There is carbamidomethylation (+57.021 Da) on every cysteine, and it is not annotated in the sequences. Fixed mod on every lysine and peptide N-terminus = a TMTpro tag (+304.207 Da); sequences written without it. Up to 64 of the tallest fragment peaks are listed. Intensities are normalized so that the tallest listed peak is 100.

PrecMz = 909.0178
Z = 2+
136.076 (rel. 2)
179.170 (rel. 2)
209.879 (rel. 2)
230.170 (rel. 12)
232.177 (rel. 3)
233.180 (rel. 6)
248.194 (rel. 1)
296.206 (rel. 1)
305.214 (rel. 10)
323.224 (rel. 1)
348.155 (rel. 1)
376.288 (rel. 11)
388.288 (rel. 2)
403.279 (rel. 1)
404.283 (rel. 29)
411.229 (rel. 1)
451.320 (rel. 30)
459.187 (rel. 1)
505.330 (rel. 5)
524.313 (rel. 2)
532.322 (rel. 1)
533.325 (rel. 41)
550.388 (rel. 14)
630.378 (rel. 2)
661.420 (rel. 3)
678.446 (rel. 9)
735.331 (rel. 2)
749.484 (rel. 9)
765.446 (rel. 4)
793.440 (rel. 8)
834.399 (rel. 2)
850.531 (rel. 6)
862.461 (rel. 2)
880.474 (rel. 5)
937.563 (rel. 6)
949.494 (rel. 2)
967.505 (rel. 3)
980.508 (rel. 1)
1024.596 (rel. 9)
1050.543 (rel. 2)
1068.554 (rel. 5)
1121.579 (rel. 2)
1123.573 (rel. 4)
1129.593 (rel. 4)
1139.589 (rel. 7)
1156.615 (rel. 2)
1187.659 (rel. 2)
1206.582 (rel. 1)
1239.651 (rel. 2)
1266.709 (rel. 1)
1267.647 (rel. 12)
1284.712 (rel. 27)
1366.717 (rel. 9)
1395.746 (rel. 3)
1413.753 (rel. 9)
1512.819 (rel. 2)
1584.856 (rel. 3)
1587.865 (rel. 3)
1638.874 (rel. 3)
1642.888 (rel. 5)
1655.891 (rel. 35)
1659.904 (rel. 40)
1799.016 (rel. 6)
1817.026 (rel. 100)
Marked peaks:
451.320 → y1
550.388 → y2
678.446 → y3
749.484 → y4
850.531 → y5
937.563 → y6
1024.596 → y7
1187.659 → y8
1284.712 → y9
1413.753 → y10
404.283 → b1
533.325 → b2
630.378 → b3
793.440 → b4
880.474 → b5
967.505 → b6
1068.554 → b7
1139.589 → b8
1267.647 → b9
1366.717 → b10
661.420 → y3-17
1266.709 → y9-18
1395.746 → y10-18
862.461 → b5-18
949.494 → b6-18
1050.543 → b7-18
1121.579 → b8-18
376.288 → a1
505.330 → a2
765.446 → a4
1239.651 → a9
1817.026 → precursor
348.155 → int PYS
136.076 → Y immonium
305.214 → tag ion
Suggested sequence: VEPYSSTAQVK
P(correct): 99%
Modifications: only the fixed ones
Chemical formula: C69[13C]14H135N15[15N]4O25
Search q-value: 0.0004
From protein: Neural cell adhesion molecule 1 (NCAM1, A0A9F5MQT0)
Residues: 504-514
Observed mass: 1816.021 Da
Stretches of unproven order: none

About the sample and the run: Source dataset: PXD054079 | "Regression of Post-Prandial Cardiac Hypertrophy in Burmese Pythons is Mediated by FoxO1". organism=Python bivittatus. Enzyme: trypsin. The mass spectrometer used for acquisition was Q Exactive HF-X. Peaks come from MaxQuant's processed lists, in which most multiply charged fragments are given as 1+.